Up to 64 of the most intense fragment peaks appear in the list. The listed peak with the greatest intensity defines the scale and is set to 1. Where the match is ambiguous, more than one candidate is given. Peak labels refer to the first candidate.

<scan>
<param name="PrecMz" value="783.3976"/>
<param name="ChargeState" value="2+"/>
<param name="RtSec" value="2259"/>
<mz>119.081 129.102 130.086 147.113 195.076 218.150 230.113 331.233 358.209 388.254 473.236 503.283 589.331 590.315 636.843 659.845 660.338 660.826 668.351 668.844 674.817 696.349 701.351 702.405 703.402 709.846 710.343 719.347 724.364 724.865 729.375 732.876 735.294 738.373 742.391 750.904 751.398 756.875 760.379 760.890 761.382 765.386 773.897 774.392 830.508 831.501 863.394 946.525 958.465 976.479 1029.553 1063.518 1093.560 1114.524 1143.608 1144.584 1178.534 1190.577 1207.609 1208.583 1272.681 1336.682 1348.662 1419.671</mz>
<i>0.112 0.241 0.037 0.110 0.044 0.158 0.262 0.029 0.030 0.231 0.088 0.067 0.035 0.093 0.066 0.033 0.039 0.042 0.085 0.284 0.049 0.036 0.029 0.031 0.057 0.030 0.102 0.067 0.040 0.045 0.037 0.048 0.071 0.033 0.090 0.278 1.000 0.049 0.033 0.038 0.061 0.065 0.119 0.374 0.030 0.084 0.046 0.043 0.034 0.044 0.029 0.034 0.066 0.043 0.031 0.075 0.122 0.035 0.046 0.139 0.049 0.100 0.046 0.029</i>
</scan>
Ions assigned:
precursor-CH4SO 2+ 751.398
precursor-H2O 2+ 774.392
y12 2+ 668.844
b2 230.113
y1-H2O 129.102
y4 388.254
y2 218.150
y11 1208.583
b10 1178.534
y1 147.113
b13 2+ 710.343
y12 1336.682
y6 590.315
b4 473.236
y8 831.501
y11-CH4SO 1144.584
b6 735.294
y5 503.283
y12-CH4SO 2+ 636.843
y10 1093.560
y7 703.402
b12 2+ 674.817
y12-CH4SO 1272.681
y13 2+ 732.876
b7 863.394
b12 1348.662
y13-NH3 2+ isotope 724.865
b8 976.479
y9 946.525
y13-NH3 2+ 724.364
y12-NH3 2+ 660.338
y1-NH3 130.086
y11-H2O 1190.577
b9 1063.518
b8-H2O 958.465
y12-H2O 2+ 659.845
b3 358.209
y3 331.233
b13-H2O 2+ 701.351
y10-CH4SO 1029.553
b13 1419.671
Proposed peptide: TQKDM[Oxidation]DKLSN[Deamidated]GLAK, 99%
Formula: C64H112N18O25S; Theoretical neutral mass: 1564.7767 Da; Mass error: +2.5 ppm; Matched intensity: 76%; Cleavages seen: 13 of 13; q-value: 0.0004; Precursor neutral mass: 1564.781 Da; Residues whose order the peaks leave open: none

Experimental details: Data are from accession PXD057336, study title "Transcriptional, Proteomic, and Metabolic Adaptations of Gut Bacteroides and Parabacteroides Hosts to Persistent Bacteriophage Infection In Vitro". The protease used was trypsin. Note that the data were acquired on Orbitrap Exploris 480 with HCD fragmentation.